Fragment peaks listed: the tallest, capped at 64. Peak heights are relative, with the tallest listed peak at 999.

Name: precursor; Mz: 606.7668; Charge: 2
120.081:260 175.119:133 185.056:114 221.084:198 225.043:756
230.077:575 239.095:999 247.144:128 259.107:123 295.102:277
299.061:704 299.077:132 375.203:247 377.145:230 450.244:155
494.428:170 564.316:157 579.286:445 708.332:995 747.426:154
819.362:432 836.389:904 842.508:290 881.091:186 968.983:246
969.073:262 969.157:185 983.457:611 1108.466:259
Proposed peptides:
* NDFQEEFQR (prob. 0.99)
Modified residues: none
Elemental formula: C52H73N15O19
Mass error: -1.4 ppm
Matched intensity: 46%
Bonds covered: 6 of 8
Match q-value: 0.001
Taxon: Spironucleus salmonicida
Interpreted peaks: 175.119 y1 +R; 450.244 y3 +FQ; 579.286 y4 +E; 708.332 y5 +E; 836.389 y6 +Q; 983.457 y7 +F; 230.077 b2 +ND; 377.145 b3 +F; 819.362 y6-17; 120.081 imm. F

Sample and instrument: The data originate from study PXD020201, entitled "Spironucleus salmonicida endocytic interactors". The sample material stems from Spironucleus salmonicida. Conditions of this sample: extract: native anti-HA co-immunoprecipitation eluate. The peptides result from digestion with trypsin. Spectra from Orbitrap Fusion Lumos.